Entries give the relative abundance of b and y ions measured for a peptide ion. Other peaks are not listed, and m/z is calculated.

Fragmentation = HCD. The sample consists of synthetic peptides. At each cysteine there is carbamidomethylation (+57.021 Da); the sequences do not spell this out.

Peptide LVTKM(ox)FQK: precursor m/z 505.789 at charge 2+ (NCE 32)
798.418,100 (y6); 399.713,41 (y6^2+); 213.160,38 (b2); 449.247,26 (y7^2+); 569.275,18 (y4); 147.113,16 (y1);
697.370,15 (y5); 897.486,10 (y7); 422.240,9 (y3); 589.338,6 (b5); 275.171,4 (y2); 736.406,4 (b6);
314.207,3 (b3); 864.465,3 (b7); 349.189,3 (y5^2+); 442.302,2 (b4); 295.173,1 (b5^2+)

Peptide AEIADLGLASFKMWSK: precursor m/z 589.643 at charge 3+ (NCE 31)
727.379,100 (y13^2+); 201.087,77 (b2); 783.921,66 (y14^2+); 691.860,47 (y12^2+); 984.497,39 (y8); 577.805,37 (y10^2+);
634.347,35 (y11^2+); 913.460,26 (y7); 1154.603,24 (y10); 234.145,18 (y2); 314.171,12 (b3); 147.113,10 (y1);
826.428,9 (y6); 1097.581,8 (y9); 549.294,8 (y9^2+); 551.265,8 (y4); 420.224,8 (y3); 679.360,7 (y5);
492.752,6 (y8^2+); 848.442,6 (y15^2+); 1382.714,4 (y12); 457.234,2 (y7^2+); 674.352,1 (b13^2+)

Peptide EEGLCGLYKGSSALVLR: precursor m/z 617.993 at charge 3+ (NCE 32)
712.390,100 (y13^2+); 802.478,74 (y8); 632.375,54 (y12^2+); 175.119,52 (y1); 797.443,51 (y15^2+); 547.322,25 (y10^2+);
500.355,21 (y4); 465.790,21 (y9^2+); 930.573,19 (y9); 1093.636,17 (y10); 658.425,17 (y6); 387.271,15 (y3);
259.092,14 (b2); 745.457,14 (y7); 288.203,14 (y2); 571.393,11 (y5); 768.932,11 (y14^2+); 603.864,11 (y11^2+);
861.964,9 (y16^2+); 316.114,7 (b3)

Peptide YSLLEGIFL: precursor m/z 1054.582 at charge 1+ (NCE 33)
279.170,100 (y2); 364.187,93 (b3); 251.103,91 (b2); 663.335,57 (b6); 449.276,48 (y4)